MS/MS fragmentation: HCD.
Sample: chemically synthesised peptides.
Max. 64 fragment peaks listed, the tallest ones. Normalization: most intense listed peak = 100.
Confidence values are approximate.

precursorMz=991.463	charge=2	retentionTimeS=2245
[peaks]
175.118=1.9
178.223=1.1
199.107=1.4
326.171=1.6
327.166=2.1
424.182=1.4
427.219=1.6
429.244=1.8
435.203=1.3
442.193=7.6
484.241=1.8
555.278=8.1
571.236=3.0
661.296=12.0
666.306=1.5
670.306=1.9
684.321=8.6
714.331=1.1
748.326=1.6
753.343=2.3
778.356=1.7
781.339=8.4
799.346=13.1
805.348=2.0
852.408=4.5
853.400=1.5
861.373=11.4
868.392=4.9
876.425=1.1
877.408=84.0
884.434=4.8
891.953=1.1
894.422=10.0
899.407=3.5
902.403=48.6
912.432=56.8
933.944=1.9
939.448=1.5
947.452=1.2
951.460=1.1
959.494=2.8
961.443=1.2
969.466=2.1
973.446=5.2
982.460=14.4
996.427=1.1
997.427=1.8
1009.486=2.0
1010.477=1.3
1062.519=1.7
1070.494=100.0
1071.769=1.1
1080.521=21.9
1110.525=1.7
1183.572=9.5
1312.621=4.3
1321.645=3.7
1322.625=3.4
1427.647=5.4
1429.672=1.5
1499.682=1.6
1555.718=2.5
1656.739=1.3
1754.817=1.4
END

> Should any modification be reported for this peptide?
None to report.

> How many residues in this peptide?
19 residues long.

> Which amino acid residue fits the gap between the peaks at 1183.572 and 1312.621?
The interval measures 129.049 and matches glutamate (E), residue mass 129.043.

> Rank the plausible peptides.
  DLPTGADELPAPGSPEMER (0.99)

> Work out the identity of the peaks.
y1 = 175.118, internal-PT = 199.107, b3 = 326.171, internal-PTGA = 327.166, b4 = 427.219, y3 = 435.203, internal-PTGAD = 442.193, b5 = 484.241, b6 = 555.278, internal-PTGADE = 571.236, y5 = 661.296, b7 = 670.306, y13^2 = 714.331, y6 = 748.326, y15^2 = 778.356, b8-H2O = 781.339, b8 = 799.346, y7 = 805.348, y17-H2O^2 = 868.392, y17^2 = 877.408, a9 = 884.434, b9-H2O = 894.422, y8 = 902.403, b9 = 912.432, y18^2 = 933.944, y9 = 973.446, precursor-H2O^2 = 982.460, b10 = 1009.486, b11-H2O = 1062.519, y10 = 1070.494, b11 = 1080.521, y11 = 1183.572, y12 = 1312.621, y13 = 1427.647, y15 = 1555.718, y16 = 1656.739

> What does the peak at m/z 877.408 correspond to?
m/z 877.408 is identified as y17^2, representing the last 17 residues (PTGADELPAPGSPEMER), charge 2+.